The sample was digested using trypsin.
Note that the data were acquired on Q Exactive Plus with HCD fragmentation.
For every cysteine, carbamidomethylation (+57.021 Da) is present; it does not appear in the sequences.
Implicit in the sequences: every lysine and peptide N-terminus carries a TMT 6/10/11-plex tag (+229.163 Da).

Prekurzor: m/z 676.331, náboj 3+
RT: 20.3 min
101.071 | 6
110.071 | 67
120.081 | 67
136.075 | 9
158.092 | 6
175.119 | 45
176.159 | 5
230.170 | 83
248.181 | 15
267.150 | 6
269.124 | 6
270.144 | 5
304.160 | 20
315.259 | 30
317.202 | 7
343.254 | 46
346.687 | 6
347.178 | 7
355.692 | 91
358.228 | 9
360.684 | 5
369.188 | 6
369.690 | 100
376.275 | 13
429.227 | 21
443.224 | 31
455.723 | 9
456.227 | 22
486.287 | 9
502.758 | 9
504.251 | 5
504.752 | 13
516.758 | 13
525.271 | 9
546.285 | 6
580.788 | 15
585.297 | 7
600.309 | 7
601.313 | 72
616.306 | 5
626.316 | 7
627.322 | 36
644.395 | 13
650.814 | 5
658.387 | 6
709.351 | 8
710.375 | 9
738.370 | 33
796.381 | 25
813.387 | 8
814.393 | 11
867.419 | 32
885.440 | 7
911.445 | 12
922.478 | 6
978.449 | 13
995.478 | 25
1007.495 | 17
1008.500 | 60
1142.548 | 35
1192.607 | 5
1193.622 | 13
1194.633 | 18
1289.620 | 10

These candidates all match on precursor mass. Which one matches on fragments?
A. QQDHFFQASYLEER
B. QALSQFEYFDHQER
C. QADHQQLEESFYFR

QQDHFFQASYLEER, choice A. How many b and y ions does each candidate match? 19 for A, 3 for B and 2 for C.

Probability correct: 0.99
Assignments:
m/z 101.071: imm(Q)
m/z 110.071: imm(H)
m/z 120.081: imm(F)
m/z 136.075: imm(Y)
m/z 158.092: y1-17
m/z 175.119: y1
m/z 230.170: intact tag
m/z 304.160: y2
m/z 358.228: b1
m/z 360.684: b4-18^2
m/z 369.690: b4^2
m/z 443.224: b5^2
m/z 486.287: b2
m/z 516.758: b6^2
m/z 546.285: y4
m/z 580.788: b7^2
m/z 601.313: b3
m/z 616.306: b8^2
m/z 650.814: b9-18^2
m/z 709.351: y5
m/z 710.375: a4
m/z 738.370: b4
m/z 796.381: y6
m/z 867.419: y7
m/z 885.440: b5
m/z 978.449: y8-17
m/z 995.478: y8
m/z 1142.548: y9
m/z 1289.620: y10